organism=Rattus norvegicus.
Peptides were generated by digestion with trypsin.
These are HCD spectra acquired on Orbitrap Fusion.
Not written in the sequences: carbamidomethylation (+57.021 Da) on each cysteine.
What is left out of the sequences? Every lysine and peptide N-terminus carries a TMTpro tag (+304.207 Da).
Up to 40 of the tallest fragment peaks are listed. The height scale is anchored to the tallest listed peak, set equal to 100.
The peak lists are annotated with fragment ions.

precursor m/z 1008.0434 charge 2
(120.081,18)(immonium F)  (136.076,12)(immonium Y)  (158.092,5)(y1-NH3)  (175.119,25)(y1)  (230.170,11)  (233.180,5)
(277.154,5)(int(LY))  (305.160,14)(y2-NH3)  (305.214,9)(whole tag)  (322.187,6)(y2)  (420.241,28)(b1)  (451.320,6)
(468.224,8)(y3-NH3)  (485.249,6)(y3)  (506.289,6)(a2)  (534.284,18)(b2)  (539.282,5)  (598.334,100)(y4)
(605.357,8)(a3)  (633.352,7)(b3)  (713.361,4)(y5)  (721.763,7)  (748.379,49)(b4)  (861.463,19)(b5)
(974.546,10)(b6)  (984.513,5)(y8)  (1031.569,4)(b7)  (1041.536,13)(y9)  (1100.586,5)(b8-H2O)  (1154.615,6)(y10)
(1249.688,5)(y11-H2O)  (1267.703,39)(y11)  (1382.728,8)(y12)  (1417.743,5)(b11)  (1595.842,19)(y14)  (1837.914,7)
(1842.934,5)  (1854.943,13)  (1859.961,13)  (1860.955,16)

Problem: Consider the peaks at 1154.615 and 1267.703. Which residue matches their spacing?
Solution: The residue mass of leucine or isoleucine (L/I) is 113.084, which matches the gap of 113.088.

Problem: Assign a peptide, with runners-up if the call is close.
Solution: DNVDLLGSLADLYFR
Probability: 99%

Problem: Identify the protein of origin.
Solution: Anaphase promoting complex subunit 7 (Anapc7, D3ZIT4), residues 302 to 316.

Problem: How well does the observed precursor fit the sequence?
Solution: By calculation the m/z is 1008.0421, which means an error of +1.3 ppm.

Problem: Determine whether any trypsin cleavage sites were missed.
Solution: Zero.

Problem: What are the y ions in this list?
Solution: y1, y2, y3, y4, y5, y8, y9, y10, y11, y12 and y14.